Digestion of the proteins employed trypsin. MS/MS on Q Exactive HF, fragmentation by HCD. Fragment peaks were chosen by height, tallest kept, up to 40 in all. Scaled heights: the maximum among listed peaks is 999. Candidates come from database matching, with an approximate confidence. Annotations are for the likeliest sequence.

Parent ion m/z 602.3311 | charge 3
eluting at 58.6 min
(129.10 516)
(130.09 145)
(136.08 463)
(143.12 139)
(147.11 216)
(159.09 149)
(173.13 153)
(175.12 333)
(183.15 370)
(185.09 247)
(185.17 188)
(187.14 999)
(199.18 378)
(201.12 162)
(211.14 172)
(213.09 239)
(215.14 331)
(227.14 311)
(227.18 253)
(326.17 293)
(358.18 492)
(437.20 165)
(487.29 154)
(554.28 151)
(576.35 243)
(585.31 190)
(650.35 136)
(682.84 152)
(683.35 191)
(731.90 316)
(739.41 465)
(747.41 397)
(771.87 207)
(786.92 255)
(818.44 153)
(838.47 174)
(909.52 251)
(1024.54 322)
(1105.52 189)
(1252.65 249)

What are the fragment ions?
129.10	y(1)-H2O
130.09	y(1)-NH3
136.08	immonium Y
147.11	y(1)
183.15	internal-PL-CO
187.14	a(2)
211.14	internal-PL
215.14	b(2)
326.17	b(3)-NH3
437.20	internal-VYSS
576.35	y(5)
650.35	b(6)-H2O
731.90	y(13)^2+
739.41	y(6)
786.92	y(14)-H2O^2+
838.47	y(7)
909.52	y(8)
1024.54	y(9)
1252.65	y(11)

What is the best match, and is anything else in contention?
TLQPLDIDAVYSSVRK
Probability correct: 99%
Other candidates: none in contention

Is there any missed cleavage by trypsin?
1 (after R15).

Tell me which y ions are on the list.
y1, y5, y6, y7, y8, y9, y11 and y13.

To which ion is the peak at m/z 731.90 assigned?
You are looking at y(13)^2+ at m/z 731.90, which corresponds to the last 13 residues (PLDIDAVYSSVRK), charge 2+.

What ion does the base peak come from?
m/z: 187.14 | Ion: a(2) | Description: the first 2 residues (TL), charge 1+, minus CO